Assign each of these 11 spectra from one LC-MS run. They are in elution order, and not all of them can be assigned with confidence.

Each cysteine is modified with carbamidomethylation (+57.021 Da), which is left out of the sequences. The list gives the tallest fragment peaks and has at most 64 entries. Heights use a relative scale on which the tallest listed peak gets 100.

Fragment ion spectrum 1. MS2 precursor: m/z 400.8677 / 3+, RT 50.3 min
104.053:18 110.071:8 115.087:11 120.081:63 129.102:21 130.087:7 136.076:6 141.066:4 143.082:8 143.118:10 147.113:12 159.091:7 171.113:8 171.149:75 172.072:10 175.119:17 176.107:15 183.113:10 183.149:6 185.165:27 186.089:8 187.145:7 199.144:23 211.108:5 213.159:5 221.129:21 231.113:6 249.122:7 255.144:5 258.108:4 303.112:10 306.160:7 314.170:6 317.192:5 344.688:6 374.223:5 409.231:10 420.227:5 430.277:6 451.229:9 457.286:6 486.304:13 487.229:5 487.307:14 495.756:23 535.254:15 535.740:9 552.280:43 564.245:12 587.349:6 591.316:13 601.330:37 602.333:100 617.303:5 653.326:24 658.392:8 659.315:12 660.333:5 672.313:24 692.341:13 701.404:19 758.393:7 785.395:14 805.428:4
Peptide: LNGMIHDCLK (confidence 0.90)
Annotation: 147.113 (y(1)), 420.227 (y(3)), 535.254 (y(4)), 672.313 (y(5)), 785.395 (y(6)), 487.229 (y(8)^2+), 129.102 (y(1)-18), 130.087 (y(1)-17), 535.740 (y(9)-17^2+), 211.108 (b(2)-17), 104.053 (immonium M), 110.071 (immonium H)

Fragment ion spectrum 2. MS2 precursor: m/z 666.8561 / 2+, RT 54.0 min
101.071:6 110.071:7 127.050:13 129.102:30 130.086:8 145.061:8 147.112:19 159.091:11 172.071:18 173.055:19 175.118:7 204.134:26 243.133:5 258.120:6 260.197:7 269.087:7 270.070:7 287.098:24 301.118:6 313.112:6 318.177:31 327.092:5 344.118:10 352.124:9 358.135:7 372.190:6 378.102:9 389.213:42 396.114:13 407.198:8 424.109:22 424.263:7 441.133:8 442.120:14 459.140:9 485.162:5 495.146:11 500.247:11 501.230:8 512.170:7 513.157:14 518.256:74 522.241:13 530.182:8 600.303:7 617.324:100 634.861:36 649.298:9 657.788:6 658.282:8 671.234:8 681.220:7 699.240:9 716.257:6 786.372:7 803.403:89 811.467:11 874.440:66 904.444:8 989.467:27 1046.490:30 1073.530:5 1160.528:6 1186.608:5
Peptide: KAGAQLLEPM[+15.9949]MK (confidence 0.35); or KAGAQLLEPMM[+15.9949]K (confidence 0.20)
The fragments leave the site open.
Annotation, taking the likeliest candidate: 147.112 (y(1)), 522.241 (y(4)), 811.467 (b(8)), 1186.608 (b(11)), 129.102 (y(1)-18), 130.086 (y(1)-17), 101.071 (immonium Q)
Looks chimeric with: GDNGDAWVEANGK, 2+, precursor 666.79. Ions: 173.055 (b(2)), 204.134 (y(2)), 287.098 (b(3)), 318.177 (y(3)), 344.118 (b(4)), 389.213 (y(4)), 518.256 (y(5)), 530.182 (b(6)), 617.324 (y(6)), 803.403 (y(7)), 874.440 (y(8)), 989.467 (y(9)), 1046.490 (y(10)), 1160.528 (y(11))

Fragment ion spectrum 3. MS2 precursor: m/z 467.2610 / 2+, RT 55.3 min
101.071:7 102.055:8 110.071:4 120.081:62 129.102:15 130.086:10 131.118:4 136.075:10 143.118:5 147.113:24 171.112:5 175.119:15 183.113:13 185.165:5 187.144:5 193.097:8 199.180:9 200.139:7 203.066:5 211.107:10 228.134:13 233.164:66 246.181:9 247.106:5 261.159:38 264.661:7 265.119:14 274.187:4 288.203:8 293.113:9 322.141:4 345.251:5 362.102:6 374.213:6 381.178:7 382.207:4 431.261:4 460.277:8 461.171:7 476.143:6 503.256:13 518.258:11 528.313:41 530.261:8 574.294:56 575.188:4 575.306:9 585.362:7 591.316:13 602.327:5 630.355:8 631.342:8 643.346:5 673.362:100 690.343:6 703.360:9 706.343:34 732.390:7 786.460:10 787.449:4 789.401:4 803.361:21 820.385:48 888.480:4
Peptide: FLVAEQAR (confidence 0.99)
Annotation: 175.119 (y(1)), 374.213 (y(3)), 503.256 (y(4)), 574.294 (y(5)), 673.362 (y(6)), 261.159 (b(2)), 431.261 (b(4)), 233.164 (a(2)), 143.118 (internal VA-28), 171.112 (internal VA), 101.071 (immonium Q), 102.055 (immonium E), 120.081 (immonium F)
Looks chimeric with: LNDMDVVK, 2+, precursor 467.24. Ions: 147.113 (y(1)), 228.134 (b(2)), 246.181 (y(2)), 345.251 (y(3)), 460.277 (y(4)), 591.316 (y(5)), 706.343 (y(6)), 820.385 (y(7))

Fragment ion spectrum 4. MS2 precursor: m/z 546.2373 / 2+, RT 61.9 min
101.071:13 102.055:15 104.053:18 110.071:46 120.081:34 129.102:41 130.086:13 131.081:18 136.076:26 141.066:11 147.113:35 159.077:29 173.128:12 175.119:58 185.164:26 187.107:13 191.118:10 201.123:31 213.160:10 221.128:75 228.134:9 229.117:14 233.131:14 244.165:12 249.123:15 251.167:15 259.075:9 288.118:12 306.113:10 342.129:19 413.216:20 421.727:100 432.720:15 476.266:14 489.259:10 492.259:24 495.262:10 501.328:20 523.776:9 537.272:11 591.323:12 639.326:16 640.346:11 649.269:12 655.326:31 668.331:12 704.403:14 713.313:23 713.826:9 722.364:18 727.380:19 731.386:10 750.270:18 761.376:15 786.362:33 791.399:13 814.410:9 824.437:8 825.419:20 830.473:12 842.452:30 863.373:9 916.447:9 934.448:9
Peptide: ASM[+15.9949]M[+15.9949]YGLMR (confidence 0.65); or ASM[+15.9949]MYGLM[+15.9949]R (confidence 0.35)
The fragments leave the site open.
Annotation, taking the likeliest candidate: 175.119 (y(1)), 476.266 (y(4)), 639.326 (y(5)), 786.362 (y(6)), 159.077 (b(2)), 306.113 (b(3)), 722.364 (y(6)-64), 141.066 (b(2)-18), 131.081 (a(2)), 104.053 (immonium M), 136.076 (immonium Y)

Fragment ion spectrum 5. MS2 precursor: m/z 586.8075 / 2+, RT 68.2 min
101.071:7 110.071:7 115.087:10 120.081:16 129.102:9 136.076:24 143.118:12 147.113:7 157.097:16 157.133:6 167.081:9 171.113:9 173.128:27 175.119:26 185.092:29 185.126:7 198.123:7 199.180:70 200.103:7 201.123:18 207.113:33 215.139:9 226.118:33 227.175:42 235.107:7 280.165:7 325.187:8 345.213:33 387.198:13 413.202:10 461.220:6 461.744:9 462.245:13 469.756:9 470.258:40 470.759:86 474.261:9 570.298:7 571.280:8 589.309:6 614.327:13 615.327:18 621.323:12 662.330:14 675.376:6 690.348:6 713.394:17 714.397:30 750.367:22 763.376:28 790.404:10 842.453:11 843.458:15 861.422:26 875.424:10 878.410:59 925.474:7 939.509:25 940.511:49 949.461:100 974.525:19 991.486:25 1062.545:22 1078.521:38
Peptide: AYPQVNIPDR (confidence 0.90)
Annotation: 175.119 (y(1)), 387.198 (y(3)), 614.327 (y(5)), 713.394 (y(6)), 469.756 (y(8)^2+), 235.107 (b(2)), 207.113 (a(2)), 101.071 (immonium Q), 136.076 (immonium Y)

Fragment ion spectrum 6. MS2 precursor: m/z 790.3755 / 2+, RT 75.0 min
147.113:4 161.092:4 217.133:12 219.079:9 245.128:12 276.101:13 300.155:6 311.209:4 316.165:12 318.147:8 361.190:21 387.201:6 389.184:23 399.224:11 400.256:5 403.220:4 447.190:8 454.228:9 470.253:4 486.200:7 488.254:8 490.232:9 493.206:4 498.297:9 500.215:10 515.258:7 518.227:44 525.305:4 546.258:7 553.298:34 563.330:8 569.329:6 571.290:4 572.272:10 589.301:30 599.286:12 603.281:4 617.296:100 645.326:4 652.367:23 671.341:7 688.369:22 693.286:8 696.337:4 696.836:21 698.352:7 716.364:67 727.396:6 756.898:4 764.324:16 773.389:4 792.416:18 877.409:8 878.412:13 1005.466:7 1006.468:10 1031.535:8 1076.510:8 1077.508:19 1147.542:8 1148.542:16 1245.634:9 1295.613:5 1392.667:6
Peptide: STPFAAQIAAEDCAK (confidence 0.90)
Protein match: Small ribosomal subunit protein uS11 (rpsK, Q1MIB8); Species: Rhizobium johnstonii
Annotation: 147.113 (y(1)), 493.206 (y(4)), 693.286 (y(6)), 764.324 (y(7)), 877.409 (y(8)), 1005.466 (y(9)), 1076.510 (y(10)), 1147.542 (y(11)), 696.337 (y(13)^2+), 161.092 (a(2))

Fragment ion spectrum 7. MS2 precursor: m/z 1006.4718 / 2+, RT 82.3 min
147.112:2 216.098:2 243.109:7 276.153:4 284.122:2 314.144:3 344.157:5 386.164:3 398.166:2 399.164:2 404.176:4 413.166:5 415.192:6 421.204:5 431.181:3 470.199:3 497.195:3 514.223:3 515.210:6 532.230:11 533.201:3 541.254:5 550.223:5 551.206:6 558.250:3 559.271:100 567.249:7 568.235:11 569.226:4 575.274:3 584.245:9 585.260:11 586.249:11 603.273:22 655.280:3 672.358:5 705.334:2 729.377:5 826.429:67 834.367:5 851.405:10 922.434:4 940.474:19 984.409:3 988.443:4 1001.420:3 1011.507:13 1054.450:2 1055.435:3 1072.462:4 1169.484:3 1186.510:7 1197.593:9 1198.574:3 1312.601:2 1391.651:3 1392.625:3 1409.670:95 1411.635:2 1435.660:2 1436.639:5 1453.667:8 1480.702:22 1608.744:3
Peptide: TSTNQAPDWANPGLPGEEK (confidence 0.99)
Annotation: 147.112 (y(1)), 276.153 (y(2)), 559.271 (y(5)), 672.358 (y(6)), 729.377 (y(7)), 826.429 (y(8)), 940.474 (y(9)), 1011.507 (y(10)), 1197.593 (y(11)), 1312.601 (y(12)), 1409.670 (y(13)), 705.334 (y(13)^2+), 1480.702 (y(14)), 1608.744 (y(15)), 404.176 (b(4)), 532.230 (b(5)), 603.273 (b(6)), 1001.420 (b(9)), 1072.462 (b(10)), 1186.510 (b(11)), 1453.667 (b(14)), 541.254 (y(5)-18), 1391.651 (y(13)-18), 1392.625 (y(13)-17), 386.164 (b(4)-18), 514.223 (b(5)-18), 515.210 (b(5)-17), 585.260 (b(6)-18), 586.249 (b(6)-17), 984.409 (b(9)-17), 1054.450 (b(10)-18), 1055.435 (b(10)-17), 1169.484 (b(11)-17), 1435.660 (b(14)-18), 1436.639 (b(14)-17), 575.274 (a(6)), 216.098 (internal TN), 243.109 (internal NQ), 284.122 (internal APD), 314.144 (internal NQA), 344.157 (internal TNQ), 399.164 (internal PDW), 413.166 (internal PGEE), 415.192 (internal TNQA), 470.199 (internal APDW), 584.245 (internal PDWAN)

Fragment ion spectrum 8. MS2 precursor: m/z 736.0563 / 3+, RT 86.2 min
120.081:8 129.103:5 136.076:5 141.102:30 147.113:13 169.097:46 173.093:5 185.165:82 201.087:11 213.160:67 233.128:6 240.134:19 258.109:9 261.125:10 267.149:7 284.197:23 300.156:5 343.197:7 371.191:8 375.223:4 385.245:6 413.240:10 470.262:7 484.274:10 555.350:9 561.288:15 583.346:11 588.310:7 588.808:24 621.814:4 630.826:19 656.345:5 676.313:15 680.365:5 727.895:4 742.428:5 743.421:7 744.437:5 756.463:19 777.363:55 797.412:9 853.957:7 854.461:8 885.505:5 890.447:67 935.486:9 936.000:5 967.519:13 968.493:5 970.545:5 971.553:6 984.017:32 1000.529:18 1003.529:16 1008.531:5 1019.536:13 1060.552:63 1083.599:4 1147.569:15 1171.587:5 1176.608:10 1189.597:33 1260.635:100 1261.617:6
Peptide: APAPYLSEAQRQELAAYSLK (confidence 0.90)
Annotation: 147.113 (y(1)), 797.412 (y(14)^2+), 853.957 (y(15)^2+), 935.486 (y(16)^2+), 984.017 (y(17)^2+), 656.345 (y(17)^3+), 1019.536 (y(18)^2+), 169.097 (b(2)), 240.134 (b(3)), 129.103 (y(1)-18), 141.102 (a(2)), 136.076 (immonium Y), 854.461 (y(15)^2+ isotope)
Looks chimeric with: LVAEGLLTDGEVEK, 2+, precursor 736.90. Ions: 213.160 (b(2)), 284.197 (b(3)), 375.223 (y(3)), 413.240 (b(4)), 470.262 (b(5)), 561.288 (y(5)), 583.346 (b(6)), 676.313 (y(6)), 777.363 (y(7)), 890.447 (y(8)), 1003.529 (y(9)), 1060.552 (y(10)), 1189.597 (y(11)), 1260.635 (y(12))

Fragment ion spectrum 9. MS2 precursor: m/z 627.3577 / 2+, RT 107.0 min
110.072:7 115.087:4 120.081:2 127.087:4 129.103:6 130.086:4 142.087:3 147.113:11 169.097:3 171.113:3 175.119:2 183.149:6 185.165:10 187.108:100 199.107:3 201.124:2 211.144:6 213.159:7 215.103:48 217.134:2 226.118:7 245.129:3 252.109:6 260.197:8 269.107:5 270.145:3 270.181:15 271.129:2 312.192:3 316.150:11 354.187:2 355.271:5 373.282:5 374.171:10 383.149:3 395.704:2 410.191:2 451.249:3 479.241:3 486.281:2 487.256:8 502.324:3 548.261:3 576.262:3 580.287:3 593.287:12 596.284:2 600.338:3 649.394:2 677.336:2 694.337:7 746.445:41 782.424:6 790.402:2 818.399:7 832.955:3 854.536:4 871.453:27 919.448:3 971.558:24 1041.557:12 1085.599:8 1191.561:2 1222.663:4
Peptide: VIGLPLEDLER (confidence 0.90)
Annotation: 175.119 (y(1)), 871.453 (y(7)), 1041.557 (y(9)), 213.159 (b(2)), 270.181 (b(3)), 185.165 (a(2))
Looks chimeric with: DVTPLMHNPQPFEILK, 3+, precursor 627.00. Ions: 147.113 (y(1)), 215.103 (b(2)), 260.197 (y(2)), 316.150 (b(3)), 373.282 (y(3)), 502.324 (y(4)), 649.394 (y(5)), 746.445 (y(6)), 971.558 (y(8)), 1085.599 (y(9)), 1222.663 (y(10))

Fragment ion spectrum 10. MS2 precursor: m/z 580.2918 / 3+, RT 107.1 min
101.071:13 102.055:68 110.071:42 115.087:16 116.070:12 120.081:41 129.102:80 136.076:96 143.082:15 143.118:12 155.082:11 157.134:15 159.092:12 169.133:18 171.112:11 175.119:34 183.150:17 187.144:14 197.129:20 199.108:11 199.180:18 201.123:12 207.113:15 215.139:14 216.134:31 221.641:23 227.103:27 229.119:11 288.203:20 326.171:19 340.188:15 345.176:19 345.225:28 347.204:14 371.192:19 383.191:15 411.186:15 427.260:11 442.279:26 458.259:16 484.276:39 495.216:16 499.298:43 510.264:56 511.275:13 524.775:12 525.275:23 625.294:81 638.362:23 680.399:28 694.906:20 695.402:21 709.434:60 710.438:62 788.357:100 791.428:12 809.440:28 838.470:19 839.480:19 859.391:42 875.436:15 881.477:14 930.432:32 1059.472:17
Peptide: QLELPVEAAYDYTAR (confidence 0.99)
Annotation: 175.119 (y(1)), 347.204 (y(3)), 510.264 (y(4)), 625.294 (y(5)), 788.357 (y(6)), 859.391 (y(7)), 930.432 (y(8)), 1059.472 (y(9)), 371.192 (b(3)), 484.276 (b(4)), 680.399 (b(6)), 809.440 (b(7)), 791.428 (b(7)-18), 101.071 (a(1)), 326.171 (internal PVE), 340.188 (internal ELP), 102.055 (immonium E), 136.076 (immonium Y)
Looks chimeric with: LTLKNPDEHIILPEIISKEPLGPAVR, 5+, precursor 579.34. Ions: 215.139 (b(2)), 345.225 (y(3)), 442.279 (y(4)), 499.298 (y(5)), 709.434 (y(7))

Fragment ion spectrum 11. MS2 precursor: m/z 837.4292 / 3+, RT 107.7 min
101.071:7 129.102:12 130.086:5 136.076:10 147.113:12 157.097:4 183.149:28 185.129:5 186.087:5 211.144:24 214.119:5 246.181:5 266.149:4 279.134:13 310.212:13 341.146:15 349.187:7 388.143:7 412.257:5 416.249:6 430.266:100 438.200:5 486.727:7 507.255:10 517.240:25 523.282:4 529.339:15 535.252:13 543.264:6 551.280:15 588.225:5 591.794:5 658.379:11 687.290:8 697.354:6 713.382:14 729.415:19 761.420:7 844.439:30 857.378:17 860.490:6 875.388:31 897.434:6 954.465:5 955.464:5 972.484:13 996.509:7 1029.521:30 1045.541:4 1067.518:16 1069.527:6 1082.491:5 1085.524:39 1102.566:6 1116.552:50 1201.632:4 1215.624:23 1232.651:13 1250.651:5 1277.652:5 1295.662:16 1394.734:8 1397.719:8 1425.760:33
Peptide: GVGYGTPDQPLPIVSGQDAEVPSVK (confidence 0.99)
Protein match: Solute-binding component of ABC transporter (RL3617, Q1MD71); Species: Rhizobium johnstonii
Annotation: 147.113 (y(1)), 246.181 (y(2)), 430.266 (y(4)), 529.339 (y(5)), 658.379 (y(6)), 729.415 (y(7)), 844.439 (y(8)), 1029.521 (y(10)), 1116.552 (y(11)), 1215.624 (y(12)), 1425.760 (y(14)), 713.382 (y(14)^2+), 157.097 (b(2)), 214.119 (b(3)), 535.252 (b(6)), 875.388 (b(9)), 1085.524 (b(11)), 1295.662 (b(13)), 1394.734 (b(14)), 130.086 (y(1)-17), 412.257 (y(4)-18), 955.464 (y(9)-17), 761.420 (y(15)-17^2+), 517.240 (b(6)-18), 857.378 (b(9)-18), 1067.518 (b(11)-18), 1277.652 (b(13)-18), 129.102 (a(2)), 507.255 (a(6)), 183.149 (internal PL-28), 186.087 (internal GQ), 211.144 (internal PL), 310.212 (internal PIV), 341.146 (internal PDQ), 388.143 (internal SGQD), 438.200 (internal PDQP), 551.280 (internal PDQPL), 101.071 (immonium Q), 136.076 (immonium Y)

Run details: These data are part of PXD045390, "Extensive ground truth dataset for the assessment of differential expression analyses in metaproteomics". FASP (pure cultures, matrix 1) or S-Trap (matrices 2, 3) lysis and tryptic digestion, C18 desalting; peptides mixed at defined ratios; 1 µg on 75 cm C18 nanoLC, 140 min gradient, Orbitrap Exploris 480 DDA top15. Cleaved with trypsin. Instrument: Orbitrap Exploris 480 (fragmentation by HCD).